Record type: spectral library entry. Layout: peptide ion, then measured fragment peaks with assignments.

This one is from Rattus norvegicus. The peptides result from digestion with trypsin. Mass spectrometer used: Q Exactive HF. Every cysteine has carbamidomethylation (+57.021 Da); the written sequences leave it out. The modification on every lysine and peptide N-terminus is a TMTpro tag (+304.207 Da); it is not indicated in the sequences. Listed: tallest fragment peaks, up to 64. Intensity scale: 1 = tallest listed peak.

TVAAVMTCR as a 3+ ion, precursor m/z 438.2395
567.237[1.00] "y4"
576.367[0.90] "b3"
647.405[0.67] "b4"
505.330[0.61] "b2"
468.278[0.51]
436.197[0.48] "y3"
406.262[0.42] "b1"
305.214[0.39] "intact tag"
110.071[0.38]
666.306[0.36] "y5"
440.283[0.33]
375.234[0.33]
175.119[0.32] "y1"
737.343[0.24] "y6"
136.076[0.22]
323.225[0.22]
262.151[0.22]
585.335[0.21]
451.320[0.17]
597.321[0.14]
474.303[0.13]
318.123[0.13] "y2-NH3"
697.371[0.12]
120.081[0.12]
143.118[0.12]
548.372[0.11] "a3"
418.298[0.10]
419.171[0.09] "y3-NH3"
746.473[0.09] "b5"
158.092[0.09] "y1-NH3"
838.398[0.09]
388.252[0.09]
549.227[0.08] "y4-H2O"
715.381[0.08]
335.150[0.08] "y2"
477.336[0.08] "a2"
230.170[0.08]
809.398[0.07]
619.410[0.07] "a4"
245.124[0.07]
405.177[0.07]
487.320[0.07] "b2-H2O"
115.087[0.07]
203.121[0.06]
220.645[0.06]
183.113[0.06]
155.118[0.06]
808.380[0.06] "y7"
550.210[0.06] "y4-NH3"
357.224[0.06]
112.087[0.05] "immonium R-NH3"
262.086[0.05] "int. TC"
241.082[0.05]
625.386[0.05]
294.145[0.05]
696.368[0.04]
116.071[0.04]
575.363[0.04]
826.412[0.04]
714.378[0.04]
378.267[0.04] "a1"
709.358[0.04]
173.128[0.04]
576.332[0.04]
Confidence: 99%